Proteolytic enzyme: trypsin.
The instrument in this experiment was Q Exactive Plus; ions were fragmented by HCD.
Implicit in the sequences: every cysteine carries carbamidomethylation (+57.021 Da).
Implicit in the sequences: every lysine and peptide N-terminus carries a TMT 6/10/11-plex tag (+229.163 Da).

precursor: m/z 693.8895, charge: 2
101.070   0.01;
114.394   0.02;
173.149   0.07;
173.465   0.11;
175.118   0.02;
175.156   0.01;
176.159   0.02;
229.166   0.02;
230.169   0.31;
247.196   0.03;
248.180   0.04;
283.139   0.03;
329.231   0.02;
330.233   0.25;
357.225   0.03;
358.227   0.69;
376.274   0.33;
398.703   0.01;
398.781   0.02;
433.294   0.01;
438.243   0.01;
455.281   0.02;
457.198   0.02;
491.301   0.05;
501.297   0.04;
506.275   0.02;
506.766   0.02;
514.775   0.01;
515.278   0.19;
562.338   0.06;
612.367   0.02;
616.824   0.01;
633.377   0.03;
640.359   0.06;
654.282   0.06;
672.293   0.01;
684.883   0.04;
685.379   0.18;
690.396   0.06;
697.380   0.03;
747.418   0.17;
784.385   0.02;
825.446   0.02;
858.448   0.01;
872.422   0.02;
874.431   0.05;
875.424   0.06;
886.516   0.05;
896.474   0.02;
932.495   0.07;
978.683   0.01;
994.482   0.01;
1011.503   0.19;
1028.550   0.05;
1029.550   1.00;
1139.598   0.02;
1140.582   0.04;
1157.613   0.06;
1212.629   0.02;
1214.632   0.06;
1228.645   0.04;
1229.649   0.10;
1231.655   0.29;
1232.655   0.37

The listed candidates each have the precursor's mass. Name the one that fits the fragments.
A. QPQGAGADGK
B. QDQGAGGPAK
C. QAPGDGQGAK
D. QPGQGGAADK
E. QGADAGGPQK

Answer: D

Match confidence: 0.99
Fragment assignments: y1 = 376.274, y2 = 491.301, y3 = 562.338, y4 = 633.377, y5 = 690.396, y6 = 747.418, y7^2 = 438.243, y8 = 932.495, y9 = 1029.550, y9^2 = 515.278, b1 = 358.227, b2 = 455.281, b4 = 640.359, b5 = 697.380, b7 = 825.446, b8 = 896.474, b9 = 1011.503, y7-NH3 = 858.448, y9-H2O^2 = 506.275, y9-NH3^2 = 506.766, b9-NH3 = 994.482, a1 = 330.233, a4 = 612.367, precursor-H2O^2 = 684.883, precursor-NH3^2 = 685.379, int PGQ = 283.139, Imm-Q = 101.070, tag ion = 230.169